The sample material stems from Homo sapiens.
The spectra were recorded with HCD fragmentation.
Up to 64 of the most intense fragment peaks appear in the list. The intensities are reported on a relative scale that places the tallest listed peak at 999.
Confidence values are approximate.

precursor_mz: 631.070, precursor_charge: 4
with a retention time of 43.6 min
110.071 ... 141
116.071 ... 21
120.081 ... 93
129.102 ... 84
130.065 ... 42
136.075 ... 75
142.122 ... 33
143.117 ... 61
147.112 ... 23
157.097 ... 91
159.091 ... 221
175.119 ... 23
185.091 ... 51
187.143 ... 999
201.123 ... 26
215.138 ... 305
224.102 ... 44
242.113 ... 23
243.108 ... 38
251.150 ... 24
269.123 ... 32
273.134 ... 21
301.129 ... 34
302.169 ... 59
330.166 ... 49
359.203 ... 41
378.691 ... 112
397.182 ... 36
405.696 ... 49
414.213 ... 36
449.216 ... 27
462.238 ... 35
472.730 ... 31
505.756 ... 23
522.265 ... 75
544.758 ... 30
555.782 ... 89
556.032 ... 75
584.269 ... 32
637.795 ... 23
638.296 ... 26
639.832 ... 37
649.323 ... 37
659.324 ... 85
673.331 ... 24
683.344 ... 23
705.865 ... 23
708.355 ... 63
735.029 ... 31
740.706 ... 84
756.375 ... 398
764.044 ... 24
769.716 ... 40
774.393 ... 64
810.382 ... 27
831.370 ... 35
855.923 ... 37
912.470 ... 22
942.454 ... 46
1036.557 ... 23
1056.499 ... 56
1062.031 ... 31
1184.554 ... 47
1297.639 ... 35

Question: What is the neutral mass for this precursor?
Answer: 2520.251 Da; that is (m/z − 1.00728) times 4.

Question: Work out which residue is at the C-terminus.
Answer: It is proline (P).

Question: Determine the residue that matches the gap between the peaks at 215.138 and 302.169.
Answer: Observed difference: 87.031. Matching residue: serine (S). Residue mass: 87.032.

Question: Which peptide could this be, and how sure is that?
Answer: {"TLSPGNQLYHLIQNWPHYRSP": "very likely, 90%"}

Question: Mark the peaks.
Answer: 187.14: a2+ | 756.38: y6+ | 215.14: b2+ | 159.09: Imm-W | 110.07: Imm-H | 378.69: y6++ | 555.78: y18++++ | 659.32: y5+ | 740.71: y18+++ | 522.27: y4+ | 136.08: Imm-Y | 556.03: y18++++ M+1 | 774.39: y12++ | 708.36: y17+++ | 302.17: b3+ | 1056.50: y8+ | 185.09: y2-H2O+ | 330.17: y5++ | 1184.55: y9+ | 942.45: y7+ | 224.10: internal-SPG-H2O | 359.20: y3+ | 769.72: y19+++ | 243.11: internal-NQ | 649.32: y10++ | 855.92: y13++ | 414.21: internal-LYH | 397.18: internal-PGNQ | 1297.64: y10+ | 301.13: internal-YH | 269.12: internal-PGN | 584.27: y9-NH3++ | 1062.03: y17++ | 201.12: internal-LS | 673.33: internal-PGNQLY | 251.15: internal-HL | 705.87: y11++ | 242.11: internal-SPG | 912.47: y14++ | 116.07: y1+ | 273.13: internal-YH-CO